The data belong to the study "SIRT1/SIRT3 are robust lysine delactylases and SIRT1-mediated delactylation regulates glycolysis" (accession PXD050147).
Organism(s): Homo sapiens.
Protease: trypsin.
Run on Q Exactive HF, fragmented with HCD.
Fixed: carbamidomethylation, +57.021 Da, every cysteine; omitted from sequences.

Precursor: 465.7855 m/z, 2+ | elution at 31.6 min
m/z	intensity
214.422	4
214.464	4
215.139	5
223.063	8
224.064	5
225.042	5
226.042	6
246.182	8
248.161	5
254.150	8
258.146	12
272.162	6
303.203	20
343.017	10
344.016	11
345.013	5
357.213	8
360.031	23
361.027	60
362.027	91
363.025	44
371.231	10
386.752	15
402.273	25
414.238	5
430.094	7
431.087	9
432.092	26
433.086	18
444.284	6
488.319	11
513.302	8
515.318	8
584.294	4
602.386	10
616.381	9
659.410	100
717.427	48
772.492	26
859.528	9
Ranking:
1) ASLGK[Lactyl]VGVK, probability 75%
2) something else, probability 25%
Precursor neutral mass: 929.556 Da
Ion assignments:
- y6, 659.41
- y7, 772.49
- y4, 402.27
- y3, 303.20
- y7^2, 386.75
- int. SLG, 258.15
- y5, 602.39
- int. LGK[Lactyl], 371.23
- y8, 859.53
- b3-18, 254.15
- int. GK[Lactyl]V, 357.21
- y2, 246.18
- b3, 272.16
- int. GK[Lactyl]VG, 414.24